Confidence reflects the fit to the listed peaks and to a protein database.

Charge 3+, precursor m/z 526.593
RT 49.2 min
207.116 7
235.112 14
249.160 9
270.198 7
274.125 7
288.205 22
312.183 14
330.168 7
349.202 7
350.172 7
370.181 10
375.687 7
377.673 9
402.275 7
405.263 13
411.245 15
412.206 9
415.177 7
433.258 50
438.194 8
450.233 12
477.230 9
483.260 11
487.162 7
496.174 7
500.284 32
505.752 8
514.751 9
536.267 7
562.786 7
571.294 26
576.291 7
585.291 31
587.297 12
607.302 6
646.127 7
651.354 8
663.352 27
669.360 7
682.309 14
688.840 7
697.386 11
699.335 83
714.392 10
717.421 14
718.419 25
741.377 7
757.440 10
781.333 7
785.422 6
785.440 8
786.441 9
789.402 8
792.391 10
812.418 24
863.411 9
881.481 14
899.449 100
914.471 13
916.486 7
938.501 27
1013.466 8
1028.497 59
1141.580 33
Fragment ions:
| m/z | ion |
|---|---|
| 312.183 | y2 |
| 411.245 | y3 |
| 585.291 | y4 |
| 699.335 | y5 |
| 350.172 | y5(2+) |
| 812.418 | y6 |
| 899.449 | y7 |
| 450.233 | y7(2+) |
| 1028.497 | y8 |
| 514.751 | y8(2+) |
| 1141.580 | y9 |
| 571.294 | y9(2+) |
| 274.125 | b3 |
| 682.309 | y5-NH3 |
| 505.752 | y8-H2O(2+) |
| 562.786 | y9-NH3(2+) |
| 330.168 | internal-LES |
Candidate: AMAYLESINC[Propionamide]VHR (confidence 99%)
Modified residues: propionamide on C10; Calculated monoisotopic mass: 1576.7490 Da; Protein: Protein-tyrosine kinase 2-beta (PTK2B, Q14289); Position in protein: 536-548; Residues the ladder does not order: A1-A3, H12-R13
Probable co-eluting peptide: RLYPPSAEYPDLR [z=3] - y2 288.205, b3 433.258, y4 500.284, y5 663.352, b6 714.392, y6 792.391, b8 914.471

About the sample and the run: Organism of origin: Homo sapiens. Recorded for this sample: material: cerebral cortex; clinical group: chronic traumatic encephalopathy; extract: sarkosyl-insoluble fraction. The enzyme used for digestion was trypsin. Acquisition was done on timsTOF Pro.